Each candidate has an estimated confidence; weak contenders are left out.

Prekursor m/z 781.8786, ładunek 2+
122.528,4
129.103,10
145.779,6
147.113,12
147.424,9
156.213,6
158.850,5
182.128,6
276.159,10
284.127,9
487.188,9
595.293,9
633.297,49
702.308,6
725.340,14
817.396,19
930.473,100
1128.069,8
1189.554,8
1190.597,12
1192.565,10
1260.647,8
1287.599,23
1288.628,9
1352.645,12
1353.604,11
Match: LPYGERVDPMEEK
Confidence: high, 90%
Not ruled out: nothing close
Modifications: none; Formula: C68H107N17O23S; Mass error: -1.3 ppm; Source protein: SFRICE_038828 (SFRICE_038828, A0A2H1W559); Protein positions: 4-16
Ion assignments: {"b(8)+": 930.473, "y(5)+": 633.297, "b(11)+": 1287.599, "y(12)++": 725.340, "y(1)+": 147.113, "y(2)+": 276.159, "y(1)-H2O+": 129.103, "internal PMEE": 487.188, "y(10)+": 1189.554}

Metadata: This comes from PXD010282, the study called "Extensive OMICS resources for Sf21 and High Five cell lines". Species in the dataset: Spodoptera frugiperda and Trichoplusia ni. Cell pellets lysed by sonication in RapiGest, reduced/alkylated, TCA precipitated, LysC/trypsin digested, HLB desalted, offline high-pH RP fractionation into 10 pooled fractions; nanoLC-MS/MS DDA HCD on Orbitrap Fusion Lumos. The sample: strain: High Five; material: cells; extract: tryptic peptides, high pH reversed-phase prefractionated; method: MaxQuant Andromeda peak list, HCD FTMS. Proteolysis: trypsin. The peak lists were processed by MaxQuant, which moves fragments of known charge to their 1+ m/z.